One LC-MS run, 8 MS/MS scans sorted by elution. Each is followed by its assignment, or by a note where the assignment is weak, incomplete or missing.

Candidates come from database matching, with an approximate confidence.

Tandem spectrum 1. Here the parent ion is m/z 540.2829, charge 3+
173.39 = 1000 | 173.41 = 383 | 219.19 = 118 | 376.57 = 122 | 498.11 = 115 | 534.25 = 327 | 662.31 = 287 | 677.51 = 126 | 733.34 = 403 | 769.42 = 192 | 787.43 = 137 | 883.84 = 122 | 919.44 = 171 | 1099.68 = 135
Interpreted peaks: 733.34 -> y6+, 534.25 -> y4+, 662.31 -> y5+, 769.42 -> b8-H2O+, 919.44 -> y8+, 787.43 -> b8+
Assignment: KVTGNLSSVAQQC[+57.0215]AR (fairly confident)
Modified residues: carbamidomethylation on C13
Calculated monoisotopic mass: 1617.8257 Da
Protein match: Regulatory protein AsnC (asnC, A0A0D8FZ08)

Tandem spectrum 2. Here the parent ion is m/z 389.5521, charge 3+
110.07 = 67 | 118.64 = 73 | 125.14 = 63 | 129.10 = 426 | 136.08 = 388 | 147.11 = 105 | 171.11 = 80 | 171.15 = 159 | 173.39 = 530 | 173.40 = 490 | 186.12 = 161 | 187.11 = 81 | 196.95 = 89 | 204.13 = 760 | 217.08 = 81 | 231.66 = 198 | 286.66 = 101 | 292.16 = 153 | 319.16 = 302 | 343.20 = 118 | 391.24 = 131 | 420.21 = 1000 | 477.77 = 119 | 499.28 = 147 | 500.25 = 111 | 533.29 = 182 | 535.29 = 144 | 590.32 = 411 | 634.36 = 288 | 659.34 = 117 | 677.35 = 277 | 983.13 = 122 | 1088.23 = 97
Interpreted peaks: 420.21 -> y4+, 204.13 -> y2+, 129.10 -> y1-H2O+, 590.32 -> y6+, 136.08 -> Imm-Y, 319.16 -> y3+, 634.36 -> b6+, 677.35 -> y7+, 533.29 -> y5+, 186.12 -> y2-H2O+, 292.16 -> b2+, 391.24 -> b3+, 343.20 -> VVSG internal, 659.34 -> y7-H2O+, 147.11 -> y1+, 286.66 -> y6-H2O++, 187.11 -> y2-NH3+, 217.08 -> TN[+0.9840] internal, 171.11 -> GL internal
Assignment: YKVVSGLTN[+0.9840]GK (confident)
Modified residues: deamidation on N9
Calculated monoisotopic mass: 1165.6343 Da
Protein match: Heme-binding protein A (hbpA, A0A0D8FTQ9)

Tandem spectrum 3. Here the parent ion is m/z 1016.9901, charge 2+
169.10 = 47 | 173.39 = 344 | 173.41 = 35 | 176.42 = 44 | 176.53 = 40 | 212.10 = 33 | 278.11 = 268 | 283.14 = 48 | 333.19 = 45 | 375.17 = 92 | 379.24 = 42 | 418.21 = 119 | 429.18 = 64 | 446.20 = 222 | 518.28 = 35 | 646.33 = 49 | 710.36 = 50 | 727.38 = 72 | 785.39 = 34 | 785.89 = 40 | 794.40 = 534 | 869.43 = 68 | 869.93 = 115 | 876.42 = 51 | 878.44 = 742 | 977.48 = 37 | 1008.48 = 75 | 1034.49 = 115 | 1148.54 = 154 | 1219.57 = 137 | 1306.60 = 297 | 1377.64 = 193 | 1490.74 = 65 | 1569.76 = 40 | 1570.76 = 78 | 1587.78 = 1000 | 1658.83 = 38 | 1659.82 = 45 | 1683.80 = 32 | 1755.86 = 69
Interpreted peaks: 1587.78 -> y15+, 878.44 -> y17++, 794.40 -> y15++, 1306.60 -> y12+, 278.11 -> b2+, 446.20 -> b4+, 1377.64 -> y13+, 1148.54 -> y10+, 1219.57 -> y11+, 418.21 -> a4+, 1034.49 -> y9+, 869.93 -> y17-NH3++, 375.17 -> b3+, 1570.76 -> y15-NH3+, 1008.48 -> precursor-NH3++, 727.38 -> b7+, 1755.86 -> y17+, 869.43 -> y17-H2O++, 1490.74 -> y14+, 429.18 -> b4-NH3+, 876.42 -> y7+, 710.36 -> b7-NH3+, 646.33 -> y5+, 283.14 -> NPA internal, 169.10 -> PA internal, 333.19 -> y2+, 1659.82 -> y16+ isotope, 379.24 -> PAPL internal, 785.89 -> y15-NH3++, 1569.76 -> y15-H2O+, 1658.83 -> y16+, 977.48 -> y8+, 518.28 -> y4+, 785.39 -> y15-H2O++, 212.10 -> NP internal
Assignment: YNPAPLASANGTTEQNAWK (confident)
Modified residues: none
Calculated monoisotopic mass: 2031.9650 Da
Protein match: Penicillin-binding protein A (pbpA, A0A0D8FUB7)

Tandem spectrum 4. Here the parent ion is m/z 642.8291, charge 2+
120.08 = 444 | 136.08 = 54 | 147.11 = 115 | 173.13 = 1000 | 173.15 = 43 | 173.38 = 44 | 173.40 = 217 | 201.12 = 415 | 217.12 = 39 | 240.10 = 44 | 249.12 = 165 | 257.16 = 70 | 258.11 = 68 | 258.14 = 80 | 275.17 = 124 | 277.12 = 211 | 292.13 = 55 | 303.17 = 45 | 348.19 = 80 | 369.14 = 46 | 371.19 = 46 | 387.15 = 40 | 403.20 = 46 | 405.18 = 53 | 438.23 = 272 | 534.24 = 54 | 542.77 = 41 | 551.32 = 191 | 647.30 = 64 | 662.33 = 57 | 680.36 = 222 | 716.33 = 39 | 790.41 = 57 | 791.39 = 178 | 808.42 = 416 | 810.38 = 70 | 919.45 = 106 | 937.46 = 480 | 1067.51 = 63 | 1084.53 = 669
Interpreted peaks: 173.13 -> a2+, 1084.53 -> y8+, 937.46 -> y7+, 120.08 -> Imm-F, 808.42 -> y6+, 201.12 -> b2+, 438.23 -> y3+, 680.36 -> y5+, 277.12 -> FE internal, 551.32 -> y4+, 791.39 -> y6-NH3+, 249.12 -> FE-CO internal, 275.17 -> y2+, 147.11 -> y1+, 919.45 -> y7-H2O+, 258.14 -> y2-NH3+, 348.19 -> b3+, 257.16 -> y2-H2O+, 258.11 -> EQ internal, 1067.51 -> y8-NH3+, 292.13 -> YQ internal, 136.08 -> Imm-Y, 405.18 -> FEQ internal, 371.19 -> QQ[+0.9840]L internal, 369.14 -> EQQ[+0.9840]-H2O internal, 240.10 -> EQ-H2O internal, 542.77 -> y8++, 387.15 -> EQQ[+0.9840] internal
Assignment: SLFEQQ[+0.9840]LYQK (confident)
Modified residues: deamidation on Q6
Calculated monoisotopic mass: 1283.6398 Da
Protein match: Trigger factor (tig, A0A0D8FY46)

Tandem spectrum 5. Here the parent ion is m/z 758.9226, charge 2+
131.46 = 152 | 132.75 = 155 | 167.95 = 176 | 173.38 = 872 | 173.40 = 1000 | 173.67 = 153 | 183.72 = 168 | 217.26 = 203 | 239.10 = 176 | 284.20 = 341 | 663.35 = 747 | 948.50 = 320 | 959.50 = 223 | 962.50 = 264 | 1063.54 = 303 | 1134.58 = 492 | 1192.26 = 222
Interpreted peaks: 663.35 -> y6+, 1134.58 -> y11+, 284.20 -> b3+, 1063.54 -> y10+, 962.50 -> y9+
Assignment: VALVATAIDPELHPA (fairly confident)
Modified residues: none
Calculated monoisotopic mass: 1515.8297 Da
Protein match: Alanine--tRNA ligase (alaS, A0A0D8FXD1)

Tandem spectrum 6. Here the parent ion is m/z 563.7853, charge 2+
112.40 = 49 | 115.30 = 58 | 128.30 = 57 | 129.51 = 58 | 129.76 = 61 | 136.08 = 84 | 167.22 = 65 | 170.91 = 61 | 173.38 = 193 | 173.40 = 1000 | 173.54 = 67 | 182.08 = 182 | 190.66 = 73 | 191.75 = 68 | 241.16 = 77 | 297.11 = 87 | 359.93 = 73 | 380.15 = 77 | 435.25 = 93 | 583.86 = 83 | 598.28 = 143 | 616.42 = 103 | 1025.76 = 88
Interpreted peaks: 182.08 -> y1+, 598.28 -> y5+, 297.11 -> y2+, 136.08 -> Imm-Y, 380.15 -> y3-H2O+
Assignment: STALGVLSTDY (leaning)

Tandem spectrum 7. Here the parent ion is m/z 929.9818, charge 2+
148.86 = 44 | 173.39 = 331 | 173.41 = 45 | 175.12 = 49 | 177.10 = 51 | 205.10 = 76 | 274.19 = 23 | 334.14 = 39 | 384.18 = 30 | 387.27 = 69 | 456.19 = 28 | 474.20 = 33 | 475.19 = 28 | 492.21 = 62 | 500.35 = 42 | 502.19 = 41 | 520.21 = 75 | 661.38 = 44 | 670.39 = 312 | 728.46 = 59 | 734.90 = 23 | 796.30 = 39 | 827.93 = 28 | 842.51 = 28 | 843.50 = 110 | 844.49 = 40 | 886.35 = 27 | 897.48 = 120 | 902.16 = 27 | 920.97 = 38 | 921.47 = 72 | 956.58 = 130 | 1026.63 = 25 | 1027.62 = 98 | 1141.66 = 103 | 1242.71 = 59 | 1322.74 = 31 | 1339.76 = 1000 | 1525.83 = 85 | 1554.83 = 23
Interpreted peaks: 1339.76 -> y12+, 670.39 -> y12++, 956.58 -> y8+, 843.50 -> y7+, 1141.66 -> y10+, 1027.62 -> y9+, 1525.83 -> y14+, 205.10 -> b2+, 520.21 -> b5+, 921.47 -> precursor-NH3++, 387.27 -> y3+, 492.21 -> a5+, 1242.71 -> y11+, 728.46 -> y6+, 177.10 -> a2+, 175.12 -> y1+, 661.38 -> y12-H2O++, 500.35 -> y4+, 502.19 -> b5-H2O+, 334.14 -> b3+, 920.97 -> precursor-H2O++, 1322.74 -> y12-NH3+, 827.93 -> y15++, 886.35 -> b9-NH3+, 274.19 -> y2+, 734.90 -> y13++
Assignment: GFEGEPTNAIDQ[+0.9840]VILVR (confident)
Modified residues: deamidation on Q12
Calculated monoisotopic mass: 1857.9472 Da
Protein match: Cytochrome bc1 complex Rieske iron-sulfur subunit (aioB, A0A0D8FXA0)

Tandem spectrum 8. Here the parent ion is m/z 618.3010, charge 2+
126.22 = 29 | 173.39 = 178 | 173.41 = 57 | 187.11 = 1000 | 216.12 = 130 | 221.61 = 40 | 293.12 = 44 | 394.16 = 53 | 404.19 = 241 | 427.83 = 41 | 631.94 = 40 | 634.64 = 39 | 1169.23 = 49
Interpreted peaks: 187.11 -> y2+, 394.16 -> b3+, 293.12 -> b2+
Assignment: YETWLEAGVPA (leaning)

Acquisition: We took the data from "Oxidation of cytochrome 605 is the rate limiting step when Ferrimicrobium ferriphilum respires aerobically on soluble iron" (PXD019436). Sample from Ferrimicrobium acidiphilum DSM 19497. Conditions of this sample: run type: fraction series; strain: DSM 19497; material: cells; fraction: basic reverse phase fraction 08. Cleavage enzyme: trypsin. Measured on Orbitrap Fusion (HCD).